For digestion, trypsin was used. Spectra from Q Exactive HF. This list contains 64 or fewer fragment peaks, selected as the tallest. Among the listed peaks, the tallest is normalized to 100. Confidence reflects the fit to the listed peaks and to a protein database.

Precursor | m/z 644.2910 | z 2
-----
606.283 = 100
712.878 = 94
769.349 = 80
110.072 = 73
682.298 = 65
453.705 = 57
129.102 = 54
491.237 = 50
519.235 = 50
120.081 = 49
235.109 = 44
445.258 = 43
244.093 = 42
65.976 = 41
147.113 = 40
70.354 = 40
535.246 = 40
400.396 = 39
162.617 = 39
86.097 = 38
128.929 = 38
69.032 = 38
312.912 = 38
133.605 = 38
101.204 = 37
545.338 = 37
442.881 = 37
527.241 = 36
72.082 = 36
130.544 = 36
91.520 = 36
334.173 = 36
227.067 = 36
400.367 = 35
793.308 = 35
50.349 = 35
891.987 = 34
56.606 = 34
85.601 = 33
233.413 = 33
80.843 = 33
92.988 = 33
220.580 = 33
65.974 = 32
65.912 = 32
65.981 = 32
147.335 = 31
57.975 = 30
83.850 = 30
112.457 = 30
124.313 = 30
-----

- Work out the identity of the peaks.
  110.072 is Imm-H, 120.081 is Imm-F, 235.109 is b2, 453.705 is y8^2, 491.237 is a4, 519.235 is b4, 527.241 is y9^2, 535.246 is y5, 606.283 is y6, 682.298 is b5, 769.349 is y7

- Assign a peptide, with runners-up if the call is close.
  YAFHYASESGR
Conf.: confident, 99%

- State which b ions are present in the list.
  b2, b4 and b5.

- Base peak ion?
  m/z 606.283 is assigned as y6, that is, the last 6 residues (ASESGR), charge 1+.

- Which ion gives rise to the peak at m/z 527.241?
  m/z: 527.241 | Ion: y9^2 | Description: the last 9 residues (FHYASESGR), charge 2+